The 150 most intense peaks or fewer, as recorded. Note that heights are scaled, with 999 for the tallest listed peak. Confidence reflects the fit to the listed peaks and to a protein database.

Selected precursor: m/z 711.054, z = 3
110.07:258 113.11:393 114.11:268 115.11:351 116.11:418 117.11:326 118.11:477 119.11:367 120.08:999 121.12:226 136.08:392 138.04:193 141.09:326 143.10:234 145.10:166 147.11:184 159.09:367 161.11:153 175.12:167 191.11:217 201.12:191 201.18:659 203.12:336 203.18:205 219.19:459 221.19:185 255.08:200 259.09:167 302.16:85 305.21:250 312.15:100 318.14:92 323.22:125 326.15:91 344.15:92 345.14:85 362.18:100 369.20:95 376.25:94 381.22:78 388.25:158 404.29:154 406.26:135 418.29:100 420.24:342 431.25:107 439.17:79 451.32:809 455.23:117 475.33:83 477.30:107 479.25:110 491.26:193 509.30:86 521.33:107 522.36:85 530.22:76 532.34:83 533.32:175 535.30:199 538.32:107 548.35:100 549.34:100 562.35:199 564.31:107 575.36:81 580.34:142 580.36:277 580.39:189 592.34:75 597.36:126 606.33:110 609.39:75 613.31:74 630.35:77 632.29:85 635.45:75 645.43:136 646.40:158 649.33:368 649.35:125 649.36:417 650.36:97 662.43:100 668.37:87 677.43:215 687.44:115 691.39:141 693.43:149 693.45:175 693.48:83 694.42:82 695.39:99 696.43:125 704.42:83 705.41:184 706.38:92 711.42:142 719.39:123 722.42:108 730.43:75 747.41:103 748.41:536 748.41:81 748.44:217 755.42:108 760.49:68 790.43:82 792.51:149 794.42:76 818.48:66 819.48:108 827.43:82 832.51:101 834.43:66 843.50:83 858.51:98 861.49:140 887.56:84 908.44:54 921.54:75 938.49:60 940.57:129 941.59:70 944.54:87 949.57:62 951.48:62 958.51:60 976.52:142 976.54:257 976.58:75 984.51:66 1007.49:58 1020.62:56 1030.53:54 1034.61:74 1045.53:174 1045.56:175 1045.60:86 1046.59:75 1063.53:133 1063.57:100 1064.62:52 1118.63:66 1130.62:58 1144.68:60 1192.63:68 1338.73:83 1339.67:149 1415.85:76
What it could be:
1. [iTRAQ8plex]-TENVLDSFEVLEK[iTRAQ8plex] (confidence 99%)
Modified residues: an iTRAQ 8-plex tag on the N-terminus and an iTRAQ 8-plex tag on K13; Calculated monoisotopic mass: 2130.1670 Da; Intensity explained: 29%; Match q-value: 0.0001; Neutral mass: 2130.140 Da; Residues the ladder does not order: none
Peaks accounted for: y1 = 451.32; y2 = 580.36; y3 = 693.45; y4 = 792.51; y5 = 921.54; b1 = 406.26; b2 = 535.30; b3 = 649.35; b4 = 748.41; b5 = 861.49; b6 = 976.52; b7 = 1063.57; b9 = 1339.67; y2-H2O = 562.35; y4-NH3^2 = 388.25; y11-NH3^2 = 790.43; b5-H2O = 843.50; b6-H2O = 958.51; b7-H2O = 1045.56; b8-H2O = 1192.63; tag ion = 305.21; reporter ion = 113.11; reporter ion = 114.11; reporter ion = 115.11; reporter ion = 116.11; reporter ion = 117.11; reporter ion = 118.11; reporter ion = 119.11; reporter ion = 121.12

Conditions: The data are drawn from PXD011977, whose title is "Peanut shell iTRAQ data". Sample species: Arachis hypogaea. Experimental condition: run type: fraction series; material: shell; extract: high-pH reversed-phase peptide fraction; itraq channels: mixed treatment conditions. Protein digestion was performed with trypsin. The spectra were recorded on TripleTOF 5600.